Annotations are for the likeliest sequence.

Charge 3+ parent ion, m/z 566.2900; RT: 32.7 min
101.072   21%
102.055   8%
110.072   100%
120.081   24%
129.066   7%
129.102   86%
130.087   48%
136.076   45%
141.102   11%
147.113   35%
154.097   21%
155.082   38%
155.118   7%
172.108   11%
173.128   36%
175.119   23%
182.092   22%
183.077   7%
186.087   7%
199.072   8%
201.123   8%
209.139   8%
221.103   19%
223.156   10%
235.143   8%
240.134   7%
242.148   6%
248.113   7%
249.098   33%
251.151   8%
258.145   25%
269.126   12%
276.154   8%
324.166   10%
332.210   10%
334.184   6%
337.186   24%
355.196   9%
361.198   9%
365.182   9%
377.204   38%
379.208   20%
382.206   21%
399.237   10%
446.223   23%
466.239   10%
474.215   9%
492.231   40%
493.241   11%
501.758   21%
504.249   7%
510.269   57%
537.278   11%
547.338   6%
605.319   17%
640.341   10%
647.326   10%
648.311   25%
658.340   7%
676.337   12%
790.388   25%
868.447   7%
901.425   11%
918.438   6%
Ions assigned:
a1: 101.072
E immonium: 102.055
H immonium: 110.072
y1-H2O: 129.102
y1-NH3: 130.087
y1: 147.113
a2: 172.108
internal SI-CO: 173.128
b2-H2O: 182.092
b2-NH3: 183.077
internal NA: 186.087
internal SI: 201.123
internal HI-CO: 223.156
internal IQ: 242.148
internal HI: 251.151
y2-H2O: 258.145
b3-H2O: 269.126
y2: 276.154
b6-H2O 2+: 324.166
y3: 377.204
internal IQH: 379.208
b4-H2O: 382.206
internal SIQH: 466.239
y4-H2O: 474.215
y4: 492.231
b5-H2O: 510.269
y5: 605.319
b6-H2O: 647.326
b6-NH3: 648.311
y6-H2O: 658.340
y7: 790.388
y8-H2O: 901.425
Best match: QASIQHIQ(deam)NAIDTEK (prob. 45%) / QASIQHIQNAIDTEK via the M+1 peak (prob. 30%) / QASIQ(deam)HIQNAIDTEK (prob. 10%)
Protein: ATP synthase peripheral stalk subunit b, mitochondrial (ATP5PB, P24539); Measured neutral mass: 1695.848 Da

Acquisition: The biological source of the sample is Homo sapiens. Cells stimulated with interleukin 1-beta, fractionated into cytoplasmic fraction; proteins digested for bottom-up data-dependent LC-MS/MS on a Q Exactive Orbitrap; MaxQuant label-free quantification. Sample conditions: strain: HUVEC (primary human umbilical vein endothelial cells); material: endothelial cells; treatment: interleukin 1-beta; extract: cytoplasmic fraction; method: Q Exactive, data-dependent acquisition, label-free. Digestion: trypsin. Fragmentation was done with HCD.